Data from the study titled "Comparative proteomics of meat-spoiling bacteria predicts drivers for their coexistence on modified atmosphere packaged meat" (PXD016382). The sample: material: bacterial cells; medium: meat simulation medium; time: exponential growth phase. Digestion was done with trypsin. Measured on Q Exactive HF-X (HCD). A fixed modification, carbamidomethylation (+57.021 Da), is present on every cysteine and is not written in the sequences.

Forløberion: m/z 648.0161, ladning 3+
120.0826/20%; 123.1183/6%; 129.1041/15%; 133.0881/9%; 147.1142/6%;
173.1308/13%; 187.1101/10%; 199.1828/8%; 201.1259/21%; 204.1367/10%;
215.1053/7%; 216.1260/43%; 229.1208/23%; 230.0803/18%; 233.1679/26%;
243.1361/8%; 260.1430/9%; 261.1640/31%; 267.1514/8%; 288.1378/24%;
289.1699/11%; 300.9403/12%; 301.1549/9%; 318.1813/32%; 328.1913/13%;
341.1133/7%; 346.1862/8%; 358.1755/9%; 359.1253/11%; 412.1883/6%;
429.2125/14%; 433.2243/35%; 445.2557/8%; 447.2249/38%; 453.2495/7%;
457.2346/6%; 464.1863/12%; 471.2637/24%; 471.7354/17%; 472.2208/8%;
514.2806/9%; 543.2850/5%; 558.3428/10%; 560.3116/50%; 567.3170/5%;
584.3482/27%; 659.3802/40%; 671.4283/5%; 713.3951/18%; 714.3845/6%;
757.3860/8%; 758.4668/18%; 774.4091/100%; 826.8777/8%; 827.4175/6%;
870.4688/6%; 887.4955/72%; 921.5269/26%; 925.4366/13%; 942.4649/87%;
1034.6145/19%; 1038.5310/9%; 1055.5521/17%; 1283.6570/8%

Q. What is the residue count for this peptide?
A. 17 residues long.

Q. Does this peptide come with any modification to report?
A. Nope.

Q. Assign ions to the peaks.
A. {"147.1142": "y1", "204.1367": "y2", "318.1813": "y3", "447.2249": "y4", "560.3116": "y5", "659.3802": "y6", "774.4091": "y7", "887.4955": "y8", "230.0803": "b2", "358.1755": "b3", "471.2637": "b4", "584.3482": "b5", "713.3951": "b6", "942.4649": "b8", "471.7354": "b8 2+", "1055.5521": "b9", "1283.6570": "b11", "129.1041": "y1-H2O", "187.1101": "y2-NH3", "301.1549": "y3-NH3", "429.2125": "y4-H2O", "543.2850": "y5-NH3", "757.3860": "y7-NH3", "870.4688": "y8-NH3", "453.2495": "b4-H2O", "567.3170": "b5-NH3", "925.4366": "b8-NH3", "1038.5310": "b9-NH3", "201.1259": "internal-DI-CO", "215.1053": "internal-DV", "229.1208": "internal-DI", "243.1361": "internal-IE", "328.1913": "internal-IDV", "341.1133": "internal-END-H2O", "359.1253": "internal-END", "457.2346": "internal-DIID"}

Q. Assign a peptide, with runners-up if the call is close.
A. DNKLIENDIIDVLENGK [firm]

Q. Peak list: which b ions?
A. b2, b3, b4, b5, b6, b8, b9 and b11.